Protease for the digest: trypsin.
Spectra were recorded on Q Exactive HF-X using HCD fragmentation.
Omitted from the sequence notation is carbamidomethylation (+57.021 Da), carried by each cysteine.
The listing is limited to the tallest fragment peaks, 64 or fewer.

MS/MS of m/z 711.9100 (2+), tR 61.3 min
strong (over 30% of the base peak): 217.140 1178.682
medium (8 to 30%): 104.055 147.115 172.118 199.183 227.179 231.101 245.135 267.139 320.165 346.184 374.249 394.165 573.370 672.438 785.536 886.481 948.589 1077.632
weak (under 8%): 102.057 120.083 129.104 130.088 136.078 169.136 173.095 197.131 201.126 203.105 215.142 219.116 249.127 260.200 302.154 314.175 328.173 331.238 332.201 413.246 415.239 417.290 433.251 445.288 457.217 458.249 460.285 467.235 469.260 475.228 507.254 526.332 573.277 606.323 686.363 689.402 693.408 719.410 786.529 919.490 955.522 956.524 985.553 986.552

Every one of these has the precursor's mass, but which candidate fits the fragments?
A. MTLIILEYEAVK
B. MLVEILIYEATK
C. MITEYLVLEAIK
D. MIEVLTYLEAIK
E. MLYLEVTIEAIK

Selected: C, MITEYLVLEAIK. The matched b and y ions number 3 for A, 3 for B, 12 for C, 7 for D and 7 for E.

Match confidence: confident
Peak labels:
| m/z | ion |
|---|---|
| 147.115 | y1 |
| 260.200 | y2 |
| 331.238 | y3 |
| 460.285 | y4 |
| 573.370 | y5 |
| 672.438 | y6 |
| 948.589 | y8 |
| 1077.632 | y9 |
| 1178.682 | y10 |
| 245.135 | b2 |
| 346.184 | b3 |
| 475.228 | b4 |
| 129.104 | y1-H2O |
| 130.088 | y1-NH3 |
| 328.173 | b3-H2O |
| 457.217 | b4-H2O |
| 217.140 | a2 |
| 197.131 | internal IT-H2O |
| 203.105 | internal TE-CO |
| 215.142 | internal IT |
| 231.101 | internal TE |
| 314.175 | internal LEA |
| 394.165 | internal TEY |
| 413.246 | internal VLEA |
| 507.254 | internal ITEY |
| 102.057 | Imm-E |
| 104.055 | Imm-M |
| 136.078 | Imm-Y |